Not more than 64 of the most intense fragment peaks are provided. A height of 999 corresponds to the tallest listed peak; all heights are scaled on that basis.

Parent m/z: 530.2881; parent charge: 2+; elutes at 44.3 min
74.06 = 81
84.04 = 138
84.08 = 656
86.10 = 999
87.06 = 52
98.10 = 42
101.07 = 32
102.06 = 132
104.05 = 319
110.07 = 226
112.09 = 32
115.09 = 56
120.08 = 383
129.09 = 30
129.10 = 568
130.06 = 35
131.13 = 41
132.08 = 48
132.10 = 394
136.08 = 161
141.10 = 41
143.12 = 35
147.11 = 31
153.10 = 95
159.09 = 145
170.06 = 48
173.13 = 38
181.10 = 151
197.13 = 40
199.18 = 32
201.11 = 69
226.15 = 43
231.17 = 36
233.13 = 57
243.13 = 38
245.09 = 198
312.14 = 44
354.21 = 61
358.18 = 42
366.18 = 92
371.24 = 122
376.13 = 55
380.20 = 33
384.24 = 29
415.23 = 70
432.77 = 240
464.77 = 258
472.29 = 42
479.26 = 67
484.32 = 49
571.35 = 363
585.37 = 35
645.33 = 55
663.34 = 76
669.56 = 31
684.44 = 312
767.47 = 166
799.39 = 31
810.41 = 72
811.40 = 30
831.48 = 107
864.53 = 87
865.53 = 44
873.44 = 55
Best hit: MPM[+15.9949]ISIPRV
Match probability: 95%
PTMs: oxidation on M3; Error: -0.0 ppm; Bonds covered: 6 of 8; Organism: Homo sapiens
Marked peaks: 371.24 = y3 | 484.32 = y4 | 571.35 = y5 | 684.44 = y6 | 831.48 = y7 | 464.77 = y8(2+) | 376.13 = b3 | 354.21 = y3-17 | 767.47 = y7-64 | 432.77 = y8-64(2+) | 312.14 = b3-64 | 201.11 = a2 | 358.18 = internal-PM[+15.9949]I | 86.10 = imm. L/I | 104.05 = imm. M | 112.09 = imm. R-17

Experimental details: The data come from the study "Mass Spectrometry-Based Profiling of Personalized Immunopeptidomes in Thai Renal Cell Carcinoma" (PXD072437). In terms of species, the sample is from Homo sapiens. Sample conditions: material: kidney tumour tissue; clinical group: renal cell carcinoma; extract: HLA class I immunopeptides (W6/32 immunoprecipitation); fraction: 7. Keep in mind that nobody digested this sample with a protease before measuring it. Instrument: Q Exactive HF.